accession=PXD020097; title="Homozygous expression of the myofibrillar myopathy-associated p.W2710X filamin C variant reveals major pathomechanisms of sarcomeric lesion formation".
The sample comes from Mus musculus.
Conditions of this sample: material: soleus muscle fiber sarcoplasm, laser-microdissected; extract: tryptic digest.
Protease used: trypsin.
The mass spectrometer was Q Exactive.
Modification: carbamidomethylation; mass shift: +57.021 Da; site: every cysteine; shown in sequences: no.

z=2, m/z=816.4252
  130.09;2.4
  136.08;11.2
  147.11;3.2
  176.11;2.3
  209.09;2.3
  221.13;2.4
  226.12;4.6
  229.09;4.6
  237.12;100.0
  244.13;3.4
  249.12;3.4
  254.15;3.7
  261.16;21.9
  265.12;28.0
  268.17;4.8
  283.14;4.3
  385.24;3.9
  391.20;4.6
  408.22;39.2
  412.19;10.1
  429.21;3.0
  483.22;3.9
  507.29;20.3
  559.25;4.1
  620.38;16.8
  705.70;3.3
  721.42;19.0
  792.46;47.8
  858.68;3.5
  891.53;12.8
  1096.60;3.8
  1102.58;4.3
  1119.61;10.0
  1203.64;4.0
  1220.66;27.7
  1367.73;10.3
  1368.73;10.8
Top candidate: TYFTNNVATLVFNK
Conf.: almost certain, 99%
Not ruled out: none close
Mods: none
Matched intensity: 91%
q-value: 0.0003
Source protein: Titin (Ttn, A2ASS6)
Residues: 7015-7028
Measured neutral mass: 1630.836 Da
Stretches of unproven order: T1-Y2
Annotated peaks: 130.09 is y1-NH3 | 136.08 is imm(Y) | 147.11 is y1 | 221.13 is internal FT-CO | 229.09 is internal NN | 237.12 is a2 | 244.13 is y2-NH3 | 249.12 is internal FT | 261.16 is y2 | 265.12 is b2 | 385.24 is internal VATL | 391.20 is y3-NH3 | 408.22 is y3 | 412.19 is b3 | 429.21 is internal TNNV | 507.29 is y4 | 620.38 is y5 | 721.42 is y6 | 792.46 is y7 | 891.53 is y8 | 1102.58 is y10-NH3 | 1119.61 is y10 | 1203.64 is y11-NH3 | 1220.66 is y11 | 1367.73 is y12 | 1368.73 is y12 isotope